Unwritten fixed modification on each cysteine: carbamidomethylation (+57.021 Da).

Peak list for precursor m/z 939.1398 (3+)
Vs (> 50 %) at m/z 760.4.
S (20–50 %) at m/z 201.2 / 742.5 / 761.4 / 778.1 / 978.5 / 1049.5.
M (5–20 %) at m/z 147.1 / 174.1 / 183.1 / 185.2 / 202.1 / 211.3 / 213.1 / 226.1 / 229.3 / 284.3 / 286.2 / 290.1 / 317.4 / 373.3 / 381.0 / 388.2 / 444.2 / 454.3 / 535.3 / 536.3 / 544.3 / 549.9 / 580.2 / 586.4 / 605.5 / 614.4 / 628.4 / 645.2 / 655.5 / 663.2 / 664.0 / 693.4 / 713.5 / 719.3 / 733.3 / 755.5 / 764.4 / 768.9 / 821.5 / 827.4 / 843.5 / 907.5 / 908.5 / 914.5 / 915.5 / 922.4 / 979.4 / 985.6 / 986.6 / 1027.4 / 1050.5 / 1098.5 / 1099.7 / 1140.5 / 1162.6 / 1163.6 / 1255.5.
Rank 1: EVDW[Dioxidation]TQLDHVIDAVIAAM[Oxidation]PQFAGIK
Certainty: 85%
Close rivals: another sequence or form - 15%
Cleavages seen: 12 of 24 | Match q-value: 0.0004 | Residues the ladder does not order: E1-T5, Q6-V10, I11-A13, P19-Q20, G23-I24
Annotated peaks:
| m/z | ion |
|---|---|
| 147.1 | y1 |
| 201.2 | a2 |
| 317.4 | y3 |
| 381.0 | y7++ |
| 388.2 | y4 |
| 454.3 | y8++ |
| 535.3 | y5 |
| 536.3 | y5 M+1 |
| 628.4 | b10++ |
| 645.2 | b5-H2O |
| 663.2 | b5 |
| 733.3 | b12-H2O++ |
| 742.5 | b12++ or y7-H2O |
| 760.4 | y7 |
| 761.4 | y7 M+1 |
| 768.9 | b13-H2O++ |
| 778.1 | b13++ |
| 821.5 | y16-H2O++ |
| 827.4 | b14++ |
| 907.5 | y8 |
| 908.5 | y8 M+1 |
| 978.5 | y9 |
| 979.4 | y9 M+1 |
| 1049.5 | y10 |
| 1050.5 | y10 M+1 |
| 1162.6 | y11 |
| 1163.6 | y11 M+1 |
| 1255.5 | b10 |

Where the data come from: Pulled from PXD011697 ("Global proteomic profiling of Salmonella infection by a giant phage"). The origin of the sample is Salmonella phage SPN3US. The sample: material: cells; medium: M9CA medium with glucose. Digest: trypsin. Instrument: Orbitrap Fusion Lumos. Low-resolution MS/MS; allow 0.5 m/z on fragment masses.